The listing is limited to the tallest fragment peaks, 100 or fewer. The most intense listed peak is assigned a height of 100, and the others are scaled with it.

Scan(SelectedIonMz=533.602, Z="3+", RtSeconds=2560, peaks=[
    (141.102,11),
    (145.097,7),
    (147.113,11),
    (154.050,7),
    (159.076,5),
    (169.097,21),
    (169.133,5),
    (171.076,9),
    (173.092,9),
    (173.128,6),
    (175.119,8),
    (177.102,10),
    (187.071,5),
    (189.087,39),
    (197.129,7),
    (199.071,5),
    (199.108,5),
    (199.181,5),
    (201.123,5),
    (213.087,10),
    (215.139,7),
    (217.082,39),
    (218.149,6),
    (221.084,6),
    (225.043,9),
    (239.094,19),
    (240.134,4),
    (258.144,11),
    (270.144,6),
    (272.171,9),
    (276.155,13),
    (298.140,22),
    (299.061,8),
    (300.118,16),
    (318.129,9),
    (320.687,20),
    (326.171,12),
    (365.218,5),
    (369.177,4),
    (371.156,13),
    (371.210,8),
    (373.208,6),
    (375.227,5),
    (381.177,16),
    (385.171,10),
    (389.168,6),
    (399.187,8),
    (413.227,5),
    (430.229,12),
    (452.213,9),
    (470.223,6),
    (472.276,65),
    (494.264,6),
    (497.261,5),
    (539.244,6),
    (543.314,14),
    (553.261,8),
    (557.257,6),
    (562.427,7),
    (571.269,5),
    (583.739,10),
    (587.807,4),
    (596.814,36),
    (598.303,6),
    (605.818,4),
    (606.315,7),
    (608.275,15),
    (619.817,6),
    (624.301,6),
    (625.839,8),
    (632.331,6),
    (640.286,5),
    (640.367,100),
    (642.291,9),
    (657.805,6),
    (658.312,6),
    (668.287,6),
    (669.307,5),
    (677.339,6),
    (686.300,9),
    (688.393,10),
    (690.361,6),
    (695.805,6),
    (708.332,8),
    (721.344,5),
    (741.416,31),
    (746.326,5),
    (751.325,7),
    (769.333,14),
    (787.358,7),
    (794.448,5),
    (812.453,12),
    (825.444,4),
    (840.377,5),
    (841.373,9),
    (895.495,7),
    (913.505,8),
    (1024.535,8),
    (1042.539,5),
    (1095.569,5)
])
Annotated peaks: 147.11 [y1 +K], 276.16 [y2 +E], 375.23 [y3 +V], 472.28 [y4 +P], 543.31 [y5 +A], 640.37 [y6 +P], 320.69 [y6(2+)], 741.42 [y7 +T], 371.21 [y7(2+)], 812.45 [y8 +A], 913.51 [y9 +T], 1042.54 [y10 +E], 605.82 [y12(2+) +PA], 217.08 [b2 +SE], 318.13 [b3 +T], 389.17 [b4 +A], 557.26 [b6 +PA], 686.30 [b7 +E], 258.14 [y2-H2O], 794.45 [y8-H2O], 895.50 [y9-H2O], 1024.54 [y10-H2O], 1095.57 [y11-H2O], 596.81 [y12-H2O(2+)], 632.33 [y13-H2O(2+)], 199.07 [b2-H2O], 300.12 [b3-H2O], 371.16 [b4-H2O], 539.24 [b6-H2O], 668.29 [b7-H2O], 769.33 [b8-H2O], 840.38 [b9-H2O], 189.09 [a2], 141.10 [AP-CO internal], 145.10 [TA-CO internal], 169.10 [AP internal], 169.13 [PV-CO internal], 173.09 [TA internal], 197.13 [PV internal], 199.11 [TP internal], 240.13 [APA internal], 270.14 [TAP internal], 298.14 [PAE internal], 326.17 [PVE internal], 365.22 [PAPV internal], 369.18 [APAE internal], 399.19 [ETAP internal], 470.22 [PAETA internal], 494.26 [PAPVE internal], 571.27 [PAETAT internal]
Top hit: SETAPAETATPAPVEK - 0.99
Formula: C68H111N17O27
Bonds covered: 13 of 15
Protein match: Histone H1.5 (H1-5, P16401)
Position in protein: 2-17
Protein's organism: Homo sapiens

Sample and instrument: The sample under study is from Homo sapiens. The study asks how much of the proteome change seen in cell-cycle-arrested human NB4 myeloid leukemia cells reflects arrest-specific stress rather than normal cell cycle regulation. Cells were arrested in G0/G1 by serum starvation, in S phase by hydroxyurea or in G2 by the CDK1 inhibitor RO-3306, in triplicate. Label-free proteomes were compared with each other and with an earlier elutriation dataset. Protein digestion was performed with trypsin. Fragmentation technique: HCD.